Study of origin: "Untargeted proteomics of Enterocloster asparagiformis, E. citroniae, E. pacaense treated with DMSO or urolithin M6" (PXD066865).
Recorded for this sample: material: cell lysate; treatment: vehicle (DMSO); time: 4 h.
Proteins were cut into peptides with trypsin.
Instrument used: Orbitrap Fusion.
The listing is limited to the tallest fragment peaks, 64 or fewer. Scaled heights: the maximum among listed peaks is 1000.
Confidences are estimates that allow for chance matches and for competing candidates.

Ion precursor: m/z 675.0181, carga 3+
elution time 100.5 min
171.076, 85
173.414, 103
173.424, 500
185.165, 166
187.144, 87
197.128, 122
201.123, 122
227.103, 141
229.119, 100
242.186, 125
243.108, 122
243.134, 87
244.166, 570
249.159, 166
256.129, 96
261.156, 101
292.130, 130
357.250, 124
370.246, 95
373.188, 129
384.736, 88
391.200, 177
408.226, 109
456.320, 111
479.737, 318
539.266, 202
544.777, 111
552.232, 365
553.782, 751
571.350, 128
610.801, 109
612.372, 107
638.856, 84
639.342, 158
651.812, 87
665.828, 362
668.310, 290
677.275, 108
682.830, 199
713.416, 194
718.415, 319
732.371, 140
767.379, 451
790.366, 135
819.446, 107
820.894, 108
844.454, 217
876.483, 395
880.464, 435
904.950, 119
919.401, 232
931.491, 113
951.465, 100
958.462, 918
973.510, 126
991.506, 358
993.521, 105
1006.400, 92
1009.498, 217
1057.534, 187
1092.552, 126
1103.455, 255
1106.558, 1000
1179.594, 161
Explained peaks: 244.166 y2, 876.483 y8, 991.506 y9, 718.415 y6, 844.454 b7, 713.416 b6, 1179.594 y11, 571.350 y5, 973.510 y9-H2O, 1092.552 y10, 242.186 b2, 357.250 y3, 931.491 b8, 456.320 y4, 819.446 y7, 612.372 b5, 370.246 b3
Leading candidate: LKQIETMSTDGTFDVLPK - very high, 99%
Mods: none | Molecular formula: C89H147N21O30S | Error: -0.9 ppm | Intensity explained: 25% | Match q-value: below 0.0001 | Protein match: Small ribosomal subunit protein uS2 (rpsB, A0A3E2VI30) | Organism: Enterocloster citroniae